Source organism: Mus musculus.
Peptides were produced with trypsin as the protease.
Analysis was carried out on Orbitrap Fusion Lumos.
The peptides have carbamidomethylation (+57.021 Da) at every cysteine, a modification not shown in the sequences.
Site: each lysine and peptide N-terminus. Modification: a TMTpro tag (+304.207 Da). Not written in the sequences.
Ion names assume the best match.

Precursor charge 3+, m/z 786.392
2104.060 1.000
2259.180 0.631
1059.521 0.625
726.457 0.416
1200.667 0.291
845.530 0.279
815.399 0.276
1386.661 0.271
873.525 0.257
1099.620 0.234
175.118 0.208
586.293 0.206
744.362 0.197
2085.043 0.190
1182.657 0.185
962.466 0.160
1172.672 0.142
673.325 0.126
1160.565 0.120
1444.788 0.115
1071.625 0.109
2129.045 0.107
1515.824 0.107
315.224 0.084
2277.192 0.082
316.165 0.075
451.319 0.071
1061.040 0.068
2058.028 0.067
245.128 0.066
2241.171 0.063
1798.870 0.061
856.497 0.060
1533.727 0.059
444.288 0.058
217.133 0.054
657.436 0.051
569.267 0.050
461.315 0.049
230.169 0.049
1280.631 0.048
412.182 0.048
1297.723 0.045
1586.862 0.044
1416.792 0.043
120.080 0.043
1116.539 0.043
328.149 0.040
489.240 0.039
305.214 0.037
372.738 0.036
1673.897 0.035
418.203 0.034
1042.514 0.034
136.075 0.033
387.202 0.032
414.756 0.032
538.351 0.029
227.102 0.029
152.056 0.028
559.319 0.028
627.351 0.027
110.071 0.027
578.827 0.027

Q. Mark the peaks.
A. y1 (175.12); y4 (418.20); y5 (489.24); y6 (586.29); y7 (673.33); y8 (744.36); y9 (815.40); y10 (962.47); y11 (1059.52); y12 (1160.57); y14 (1386.66); y15 (1533.73); b1 (461.32); b3 (657.44); y6-NH3 (569.27); y18-H3PO4 (1798.87); b4-H3PO4 (726.46); b5-H3PO4 (873.53); b7-H3PO4 (1099.62); b8-H3PO4 (1200.67); b8-H2O (1280.63); b9-H3PO4 (1297.72); b10-H3PO4 (1444.79); b11-H3PO4 (1515.82); b12-H3PO4 (1586.86); b13-H3PO4 (1673.90); internal FP-CO (217.13); internal PE (227.10); internal FP (245.13); internal PFA (316.17); internal PET (328.15); internal PFAA (387.20); internal PAGAD (412.18); F immonium (120.08); tag ion (305.21)

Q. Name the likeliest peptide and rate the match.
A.
* RPVS[Phospho]FPETPFAASPAGADR - 99%

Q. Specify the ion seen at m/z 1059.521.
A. The ion y11 gives the peak at m/z 1059.521; it corresponds to the last 11 residues (PFAASPAGADR), charge 1+.

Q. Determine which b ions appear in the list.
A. b1 and b3.

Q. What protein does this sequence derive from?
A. Signal-induced proliferation-associated 1-like protein 3 (Sipa1l3, G3X9J0), residues 1126 to 1144.

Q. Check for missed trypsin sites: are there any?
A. None were missed.